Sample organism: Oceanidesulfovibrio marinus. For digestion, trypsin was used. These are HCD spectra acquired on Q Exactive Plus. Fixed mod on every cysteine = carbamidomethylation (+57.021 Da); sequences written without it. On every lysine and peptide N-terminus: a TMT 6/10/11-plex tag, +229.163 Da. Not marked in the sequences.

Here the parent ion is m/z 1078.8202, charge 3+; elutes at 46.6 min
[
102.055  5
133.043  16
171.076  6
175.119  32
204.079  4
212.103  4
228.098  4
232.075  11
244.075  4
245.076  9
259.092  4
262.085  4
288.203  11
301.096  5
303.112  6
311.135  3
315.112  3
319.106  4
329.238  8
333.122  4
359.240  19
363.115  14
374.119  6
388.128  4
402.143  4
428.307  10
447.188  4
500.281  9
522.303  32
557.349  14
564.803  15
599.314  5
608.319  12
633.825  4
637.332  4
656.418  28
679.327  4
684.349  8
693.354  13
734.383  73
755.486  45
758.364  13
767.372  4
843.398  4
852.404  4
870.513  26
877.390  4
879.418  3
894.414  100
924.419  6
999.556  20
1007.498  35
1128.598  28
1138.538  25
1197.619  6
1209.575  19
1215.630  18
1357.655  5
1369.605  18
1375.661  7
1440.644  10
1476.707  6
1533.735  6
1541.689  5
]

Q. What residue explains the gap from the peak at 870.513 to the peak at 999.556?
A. For a gap of 129.043, the match is glutamate (E), with residue mass 129.043.

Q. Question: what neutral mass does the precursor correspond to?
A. 3233.439 Da, obtained as 3 × (m/z − 1.00728).

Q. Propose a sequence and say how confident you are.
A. VVEVVDEESCTGCTACAMICPDYAIR
Estimated confidence: firm, 99%

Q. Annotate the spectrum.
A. 102.055: immonium E, 133.043: immonium C(cam), 175.119: y1, 204.079: int(AC-CO), 232.075: int(AC), 244.075: int(CT-H2O), 245.076: int(DE), 259.092: int(EE), 262.085: int(CT), 288.203: y2, 301.096: int(CTG-H2O), 303.112: int(ACA), 315.112: int(CTA-H2O), 319.106: int(CTG), 329.238: b1, 333.122: int(CTA), 359.240: y3, 363.115: int(CAM), 374.119: int(DEE), 428.307: b2, 447.188: int(PDYA), 522.303: y4, 557.349: b3, 637.332: y5, 656.418: b4, 734.383: y6, 755.486: b5, 870.513: b6, 877.390: y7-NH3, 894.414: y7, 999.556: b7, 1007.498: y8, 1128.598: b8, 1138.538: y9, 1197.619: b9-H2O, 1209.575: y10, 1215.630: b9, 1357.655: b10-H2O, 1369.605: y11, 1375.661: b10, 1440.644: y12, 1476.707: b11, 1533.735: b12, 1541.689: y13